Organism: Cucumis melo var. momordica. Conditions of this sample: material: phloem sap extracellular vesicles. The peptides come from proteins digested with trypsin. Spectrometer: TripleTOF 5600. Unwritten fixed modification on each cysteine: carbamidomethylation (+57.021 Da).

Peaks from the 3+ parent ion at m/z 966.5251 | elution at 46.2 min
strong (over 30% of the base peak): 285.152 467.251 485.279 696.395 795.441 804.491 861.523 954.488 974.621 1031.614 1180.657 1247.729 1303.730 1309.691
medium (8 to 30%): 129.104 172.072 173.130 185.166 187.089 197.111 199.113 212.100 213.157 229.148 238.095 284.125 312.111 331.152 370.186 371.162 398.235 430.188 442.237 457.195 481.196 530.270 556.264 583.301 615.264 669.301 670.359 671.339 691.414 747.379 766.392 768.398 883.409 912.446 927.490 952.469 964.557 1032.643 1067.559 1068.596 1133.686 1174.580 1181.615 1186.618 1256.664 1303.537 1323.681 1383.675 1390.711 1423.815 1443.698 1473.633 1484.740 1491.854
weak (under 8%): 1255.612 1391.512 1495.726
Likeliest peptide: NGLISPGESVLIEPTSGNTGIGLAFIAAAK (prob. 0.99)
Elemental formula: C129H213N33O42
Theoretical neutral mass: 2896.5546 Da
Mass error: -0.4 ppm
Backbone bonds with an ion: 15 of 29
Measured neutral mass: 2896.553 Da
Ions assigned: 129.10 -> y1-H2O, 172.07 -> b2, 284.13 -> int(PGE), 285.15 -> b3, 398.24 -> b4, 485.28 -> b5, 691.41 -> y7, 768.40 -> b8, 804.49 -> y8, 861.52 -> y9, 954.49 -> b10, 974.62 -> y10, 1031.61 -> y11, 1067.56 -> b11, 1180.66 -> b12, 1303.73 -> y14, 1309.69 -> b13